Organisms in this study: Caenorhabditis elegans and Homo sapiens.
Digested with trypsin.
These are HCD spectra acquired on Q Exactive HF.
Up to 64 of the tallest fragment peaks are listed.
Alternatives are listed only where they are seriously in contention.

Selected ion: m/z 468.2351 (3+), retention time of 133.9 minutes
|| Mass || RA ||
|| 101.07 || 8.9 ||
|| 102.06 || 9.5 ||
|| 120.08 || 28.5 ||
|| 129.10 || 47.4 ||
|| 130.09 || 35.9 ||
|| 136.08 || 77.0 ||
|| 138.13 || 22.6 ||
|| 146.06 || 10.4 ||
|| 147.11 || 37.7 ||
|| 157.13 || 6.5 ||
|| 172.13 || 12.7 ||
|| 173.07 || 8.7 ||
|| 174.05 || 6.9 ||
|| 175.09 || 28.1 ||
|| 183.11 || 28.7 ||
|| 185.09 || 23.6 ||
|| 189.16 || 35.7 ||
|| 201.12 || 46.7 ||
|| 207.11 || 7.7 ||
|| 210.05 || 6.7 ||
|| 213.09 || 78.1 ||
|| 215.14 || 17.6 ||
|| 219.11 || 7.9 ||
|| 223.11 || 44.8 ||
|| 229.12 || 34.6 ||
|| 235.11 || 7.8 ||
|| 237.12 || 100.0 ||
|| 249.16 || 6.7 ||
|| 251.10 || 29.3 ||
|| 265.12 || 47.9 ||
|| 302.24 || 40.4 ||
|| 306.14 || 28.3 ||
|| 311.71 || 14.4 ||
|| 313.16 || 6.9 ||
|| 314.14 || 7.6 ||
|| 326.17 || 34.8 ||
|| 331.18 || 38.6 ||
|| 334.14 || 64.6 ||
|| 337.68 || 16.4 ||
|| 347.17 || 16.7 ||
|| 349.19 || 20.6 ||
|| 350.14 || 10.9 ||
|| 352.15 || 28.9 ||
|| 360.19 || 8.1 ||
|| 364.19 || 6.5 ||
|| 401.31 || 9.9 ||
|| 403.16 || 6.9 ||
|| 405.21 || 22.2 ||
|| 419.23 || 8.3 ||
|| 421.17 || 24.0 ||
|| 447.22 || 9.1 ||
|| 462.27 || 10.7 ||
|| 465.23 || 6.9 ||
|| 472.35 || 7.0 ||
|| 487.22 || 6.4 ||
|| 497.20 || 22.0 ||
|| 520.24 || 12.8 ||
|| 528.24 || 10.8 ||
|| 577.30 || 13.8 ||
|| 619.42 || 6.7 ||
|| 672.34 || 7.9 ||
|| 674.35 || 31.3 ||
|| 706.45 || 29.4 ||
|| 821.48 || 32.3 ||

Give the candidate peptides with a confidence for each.
TYSYLTPDLW[+15.9949]K (90%)

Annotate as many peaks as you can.
129.10 → y1-H2O+
130.09 → y1-NH3+
136.08 → Imm-Y
147.11 → y1+
237.12 → a2+
265.12 → b2+
326.17 → int(PDL)
331.18 → y2-H2O+
334.14 → b3-H2O+
337.68 → y5++
349.19 → y2+
352.15 → b3+
364.19 → int(SYL)
462.27 → y3+
465.23 → int(SYLT)
497.20 → b4-H2O+
528.24 → int(PDLW[+15.9949])
577.30 → y4+
674.35 → y5+

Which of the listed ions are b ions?
b2 and b3.

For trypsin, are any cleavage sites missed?
No missed cleavages.

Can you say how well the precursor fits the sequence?
Using the theoretical m/z of 468.2345, one obtains an error of +1.3 ppm.